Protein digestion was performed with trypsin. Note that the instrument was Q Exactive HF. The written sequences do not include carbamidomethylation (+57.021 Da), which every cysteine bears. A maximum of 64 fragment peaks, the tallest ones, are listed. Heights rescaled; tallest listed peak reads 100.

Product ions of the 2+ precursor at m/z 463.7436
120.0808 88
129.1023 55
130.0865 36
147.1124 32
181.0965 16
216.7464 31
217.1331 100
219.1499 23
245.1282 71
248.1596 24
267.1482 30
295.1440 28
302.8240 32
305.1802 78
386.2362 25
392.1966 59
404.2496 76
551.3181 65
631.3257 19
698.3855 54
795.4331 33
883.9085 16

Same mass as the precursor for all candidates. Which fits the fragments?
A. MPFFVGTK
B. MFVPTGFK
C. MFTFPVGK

A, that is, MPFFVGTK. Per candidate, the matched b and y ions number 7 for A, 2 for B and 2 for C.

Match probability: 0.99
Peak assignments:
120.0808  immonium F
129.1023  y1-H2O
130.0865  y1-NH3
147.1124  y1
217.1331  int. PF-CO
245.1282  int. PF
248.1596  y2
267.1482  int. FF-CO
295.1440  int. FF
305.1802  y3
386.2362  y4-H2O
392.1966  int. PFF
404.2496  y4
551.3181  y5
698.3855  y6
795.4331  y7